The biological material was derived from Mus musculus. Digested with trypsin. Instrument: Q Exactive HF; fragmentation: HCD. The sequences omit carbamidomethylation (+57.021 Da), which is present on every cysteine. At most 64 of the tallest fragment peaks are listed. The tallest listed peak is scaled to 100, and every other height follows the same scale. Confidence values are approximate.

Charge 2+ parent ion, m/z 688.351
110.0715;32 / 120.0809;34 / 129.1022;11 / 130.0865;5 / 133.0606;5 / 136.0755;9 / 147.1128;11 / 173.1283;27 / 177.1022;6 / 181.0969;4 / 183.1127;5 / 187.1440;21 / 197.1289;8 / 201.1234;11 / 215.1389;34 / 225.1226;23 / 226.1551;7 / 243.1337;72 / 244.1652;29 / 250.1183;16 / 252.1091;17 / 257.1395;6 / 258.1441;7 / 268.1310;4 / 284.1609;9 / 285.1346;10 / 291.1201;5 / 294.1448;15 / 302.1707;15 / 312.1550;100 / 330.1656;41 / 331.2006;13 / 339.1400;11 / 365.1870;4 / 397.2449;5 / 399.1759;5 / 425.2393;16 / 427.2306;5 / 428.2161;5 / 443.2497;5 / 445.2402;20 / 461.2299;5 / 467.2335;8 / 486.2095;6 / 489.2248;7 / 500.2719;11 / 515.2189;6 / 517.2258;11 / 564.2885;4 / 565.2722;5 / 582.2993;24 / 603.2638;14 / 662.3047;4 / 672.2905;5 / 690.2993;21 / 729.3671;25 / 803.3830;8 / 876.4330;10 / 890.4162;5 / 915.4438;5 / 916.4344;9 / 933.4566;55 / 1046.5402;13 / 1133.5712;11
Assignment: (fo)-TLSLGFFHNSPK (high, 90%)
Modified residues: formylation on the N-terminus | Chemical formula: C64H94N16O18 | Theoretical neutral mass: 1374.6932 Da | Matched intensity: 81% | Cleavages seen: 10 of 11 | From protein: NACHT, LRR and PYD domains-containing protein 3 (Nlrp3, Q8R4B8) | Position in protein: 676-687
Peak labels: 110.0715 is imm H, 120.0809 is imm F, 129.1022 is y1-H2O+, 130.0865 is y1-NH3+, 147.1128 is y1+, 173.1283 is internal LS-CO, 183.1127 is internal LS-H2O, 201.1234 is internal LS, 215.1389 is a2+, 225.1226 is b2-H2O+, 226.1551 is y2-H2O+, 243.1337 is b2+, 244.1652 is y2+, 252.1091 is internal HN, 257.1395 is internal FH-CO, 258.1441 is internal SLG, 285.1346 is internal FH, 302.1707 is a3+, 312.1550 is b3-H2O+, 330.1656 is b3+, 331.2006 is y3+, 339.1400 is internal HNS, 365.1870 is y6++, 399.1759 is internal FHN, 425.2393 is b4-H2O+, 427.2306 is y4-H2O+, 428.2161 is y4-NH3+, 443.2497 is b4+, 445.2402 is y4+, 467.2335 is y8++, 486.2095 is internal FHNS, 489.2248 is internal GFFH, 500.2719 is b5+, 564.2885 is y5-H2O+, 565.2722 is y5-NH3+, 582.2993 is y5+, 729.3671 is y6+, 876.4330 is y7+, 915.4438 is y8-H2O+, 916.4344 is y8-NH3+, 933.4566 is y8+, 1046.5402 is y9+, 1133.5712 is y10+